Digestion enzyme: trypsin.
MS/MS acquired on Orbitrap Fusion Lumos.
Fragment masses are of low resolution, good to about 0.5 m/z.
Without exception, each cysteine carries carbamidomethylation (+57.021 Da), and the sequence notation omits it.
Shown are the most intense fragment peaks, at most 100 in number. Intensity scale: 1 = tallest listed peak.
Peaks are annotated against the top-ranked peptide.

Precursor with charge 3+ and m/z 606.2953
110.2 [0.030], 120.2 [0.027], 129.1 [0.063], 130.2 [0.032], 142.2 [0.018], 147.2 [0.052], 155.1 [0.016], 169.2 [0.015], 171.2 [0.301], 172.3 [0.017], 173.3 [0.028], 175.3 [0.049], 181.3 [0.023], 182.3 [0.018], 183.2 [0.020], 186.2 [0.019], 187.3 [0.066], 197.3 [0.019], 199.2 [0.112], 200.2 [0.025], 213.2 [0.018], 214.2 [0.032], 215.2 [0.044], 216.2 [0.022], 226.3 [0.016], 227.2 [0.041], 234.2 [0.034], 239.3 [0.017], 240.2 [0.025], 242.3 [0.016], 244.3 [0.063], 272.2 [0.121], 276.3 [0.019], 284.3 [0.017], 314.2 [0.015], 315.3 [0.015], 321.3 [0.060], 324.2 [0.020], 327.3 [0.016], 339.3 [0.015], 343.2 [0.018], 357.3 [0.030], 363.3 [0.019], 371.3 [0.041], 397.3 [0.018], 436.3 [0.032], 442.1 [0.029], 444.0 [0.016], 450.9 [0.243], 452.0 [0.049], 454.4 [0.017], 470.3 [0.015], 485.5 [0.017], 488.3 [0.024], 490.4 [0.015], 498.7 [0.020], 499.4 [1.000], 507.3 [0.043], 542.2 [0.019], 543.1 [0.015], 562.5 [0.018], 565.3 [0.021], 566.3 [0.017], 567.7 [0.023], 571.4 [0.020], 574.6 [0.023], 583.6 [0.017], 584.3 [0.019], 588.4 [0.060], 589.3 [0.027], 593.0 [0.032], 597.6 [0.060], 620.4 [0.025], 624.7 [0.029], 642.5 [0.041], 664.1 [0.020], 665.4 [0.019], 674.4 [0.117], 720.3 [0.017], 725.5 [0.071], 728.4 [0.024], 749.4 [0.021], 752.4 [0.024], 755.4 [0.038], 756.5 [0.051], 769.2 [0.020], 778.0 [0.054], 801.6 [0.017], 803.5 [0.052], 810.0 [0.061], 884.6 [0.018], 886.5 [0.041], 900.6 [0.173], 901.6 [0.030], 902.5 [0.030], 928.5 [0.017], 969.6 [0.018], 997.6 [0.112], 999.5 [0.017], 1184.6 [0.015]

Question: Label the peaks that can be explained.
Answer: 147.2: y(1) | 234.2: y(2) | 321.3: y(3) | 436.3: y(4) | 507.3: y(5) | 620.4: y(6) | 749.4: y(7) | 886.5: y(8) | 674.4: y(12)^2+ | 752.4: y(14)^2+ | 810.0: y(15)^2+ | 199.2: b(2) | 371.3: b(4) | 129.1: y(1)-H2O | 181.3: b(2)-H2O | 171.2: a(2) | 110.2: Imm-H

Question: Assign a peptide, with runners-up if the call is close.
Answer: VVDGVVNTM[Oxidation]HEIADSSK
Posterior probability: 0.99
Next best: none

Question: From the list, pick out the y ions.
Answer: y1, y2, y3, y4, y5, y6, y7, y8, y12, y14 and y15.

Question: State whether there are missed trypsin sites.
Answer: No.